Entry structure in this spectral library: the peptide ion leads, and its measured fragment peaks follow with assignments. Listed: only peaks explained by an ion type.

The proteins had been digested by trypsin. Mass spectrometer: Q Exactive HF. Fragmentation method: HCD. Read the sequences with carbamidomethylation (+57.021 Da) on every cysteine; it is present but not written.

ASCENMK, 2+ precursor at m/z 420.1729
(102.06 73) imm E / (104.05 90) imm M / (129.10 999) y_1-H2O / (130.09 386) y_1-NH3 /
(131.08 722) a_2 / (133.04 306) imm C(cam) / (141.07 72) b_2-H2O / (147.11 951) y_1 /
(159.08 418) b_2 / (220.08 80) internal SC-CO / (244.09 87) internal EN / (248.07 194) internal SC /
(278.15 234) y_2 / (290.08 181) internal CE / (332.63 110) y_5-NH3 2+ / (341.14 94) y_5 2+ /
(375.17 77) y_3-NH3 / (384.66 135) y_6 2+ / (392.20 277) y_3 / (404.12 327) internal CEN /
(491.16 86) internal SCEN / (503.23 150) y_4-H2O / (521.24 390) y_4 / (681.27 679) y_5 /
(768.30 451) y_6
Posterior probability: 99%

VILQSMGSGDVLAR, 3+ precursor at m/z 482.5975
(104.05 569) imm M / (175.12 849) y_1 / (185.17 999) a_2 / (213.16 547) b_2 /
(246.15 292) y_2 / (260.09 241) internal SGD / (329.18 385) internal LQS / (359.24 792) y_3 /
(458.31 636) y_4 / (573.34 199) y_5 / (630.36 439) y_6 / (774.40 471) y_8
Posterior probability: 99%

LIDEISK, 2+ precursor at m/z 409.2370
(101.11 31) imm K / (102.06 50) imm E / (129.10 392) y_1-H2O / (130.09 174) y_1-NH3 /
(147.11 331) y_1 / (173.13 41) internal IS-CO / (183.11 31) internal IS-H2O / (199.18 999) a_2 /
(201.12 89) internal IS / (216.13 107) y_2-H2O / (217.08 78) internal DE-CO / (227.18 128) b_2 /
(229.12 59) internal ID / (234.14 629) y_2 / (245.08 318) internal DE / (329.22 52) y_3-H2O /
(330.17 35) internal EIS / (347.23 200) y_3 / (358.16 232) internal IDE / (445.19 52) internal DEIS /
(458.26 42) y_4-H2O / (476.27 131) y_4 / (574.28 43) y_5-NH3 / (591.30 625) y_5 /
(704.38 258) y_6
Posterior probability: 99%